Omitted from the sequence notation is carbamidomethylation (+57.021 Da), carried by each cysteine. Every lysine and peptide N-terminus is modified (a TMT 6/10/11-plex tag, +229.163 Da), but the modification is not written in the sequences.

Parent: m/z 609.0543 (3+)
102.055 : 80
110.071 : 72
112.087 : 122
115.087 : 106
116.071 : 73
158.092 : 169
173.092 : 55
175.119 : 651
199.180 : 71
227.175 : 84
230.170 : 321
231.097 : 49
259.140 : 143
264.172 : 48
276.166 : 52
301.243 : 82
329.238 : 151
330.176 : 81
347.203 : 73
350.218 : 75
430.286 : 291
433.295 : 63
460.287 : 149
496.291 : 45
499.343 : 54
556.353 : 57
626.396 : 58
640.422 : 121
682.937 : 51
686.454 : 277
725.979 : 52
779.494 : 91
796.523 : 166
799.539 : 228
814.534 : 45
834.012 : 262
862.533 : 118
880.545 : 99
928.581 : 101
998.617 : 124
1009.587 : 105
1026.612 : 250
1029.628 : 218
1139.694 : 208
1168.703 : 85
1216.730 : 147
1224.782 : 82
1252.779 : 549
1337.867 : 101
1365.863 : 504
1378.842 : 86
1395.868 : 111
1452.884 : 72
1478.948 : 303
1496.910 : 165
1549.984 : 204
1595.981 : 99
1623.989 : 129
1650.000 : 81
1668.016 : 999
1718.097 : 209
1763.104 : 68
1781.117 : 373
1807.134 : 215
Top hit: VTPIRTEIIILATR - confident
Modified residues: only the fixed ones
Precursor error: +0.6 ppm
Explained intensity: 66%
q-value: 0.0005
Taxon: Nematostella vectensis
Neutral mass: 1824.141 Da
Residues the ladder does not order: P3-I4
Peak annotations:
imm. E	102.055
imm. R-NH3	112.087
y1-NH3	158.092
int(AT)	173.092
y1	175.119
int(II-CO)	199.180
int(II)	227.175
intact tag	230.170
int(TE)	231.097
y2-NH3	259.140
y2	276.166
a1	301.243
b1	329.238
y3-NH3	330.176
y3	347.203
b2	430.286
y4	460.287
a3	499.343
b4	640.422
y6	686.454
b5-NH3	779.494
b5	796.523
y7	799.539
b6-NH3	880.545
y8	928.581
a7	998.617
b7-NH3	1009.587
b7	1026.612
y9	1029.628
b8	1139.694
y10-NH3	1168.703
a9	1224.782
b9	1252.779
a10	1337.867
b10	1365.863
y12-NH3	1378.842
y12	1395.868
b11	1478.948
y13	1496.910
b12	1549.984

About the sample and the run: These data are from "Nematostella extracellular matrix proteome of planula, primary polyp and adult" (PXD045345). Source species: Nematostella vectensis. Recorded for this sample: material: decellularized mesoglea (extracellular matrix). Cleaved with trypsin. Tandem mass spectra were obtained on Q Exactive.